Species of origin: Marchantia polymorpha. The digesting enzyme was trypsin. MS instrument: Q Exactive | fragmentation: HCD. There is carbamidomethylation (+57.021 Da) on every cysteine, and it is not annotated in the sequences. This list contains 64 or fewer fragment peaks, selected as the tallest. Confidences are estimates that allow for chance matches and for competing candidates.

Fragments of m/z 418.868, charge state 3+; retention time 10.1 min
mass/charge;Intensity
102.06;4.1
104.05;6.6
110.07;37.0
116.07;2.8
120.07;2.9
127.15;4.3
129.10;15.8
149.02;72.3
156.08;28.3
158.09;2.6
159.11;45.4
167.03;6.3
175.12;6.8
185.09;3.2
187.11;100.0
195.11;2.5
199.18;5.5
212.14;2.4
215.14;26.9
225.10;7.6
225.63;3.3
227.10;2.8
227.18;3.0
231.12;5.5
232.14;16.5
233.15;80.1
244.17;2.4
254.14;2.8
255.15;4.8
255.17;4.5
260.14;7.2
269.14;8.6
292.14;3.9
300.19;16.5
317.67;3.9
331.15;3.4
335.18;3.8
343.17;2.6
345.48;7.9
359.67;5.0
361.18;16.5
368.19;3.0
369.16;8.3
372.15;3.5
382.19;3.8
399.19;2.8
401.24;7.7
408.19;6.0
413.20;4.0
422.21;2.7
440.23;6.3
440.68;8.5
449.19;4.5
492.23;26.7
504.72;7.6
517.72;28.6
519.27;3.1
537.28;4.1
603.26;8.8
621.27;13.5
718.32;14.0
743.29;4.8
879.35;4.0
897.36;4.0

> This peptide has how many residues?
The peptide has 11 residues.

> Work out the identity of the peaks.
ion	m/z
imm. H	110.07
y4+	492.23
y2+	232.14
y3+	361.18
y6+	718.32
y5+	621.27
y5-H2O+	603.26
b5++	269.14
b5-H2O++	260.14
y1+	175.12
imm. M	104.05
b4+	440.23
y7++	408.19
y6++	359.67
b5+	537.28
imm. E	102.06
prec-NH3+++	413.20
b6++	317.67
b7++	382.19
b3-H2O+	335.18
b5-H2O+	519.27
y7-H2O++	399.19
b4-H2O+	422.21
y3-H2O+	343.17
y1-NH3+	158.09

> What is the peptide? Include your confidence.
SKHSPPEMEGR - 99%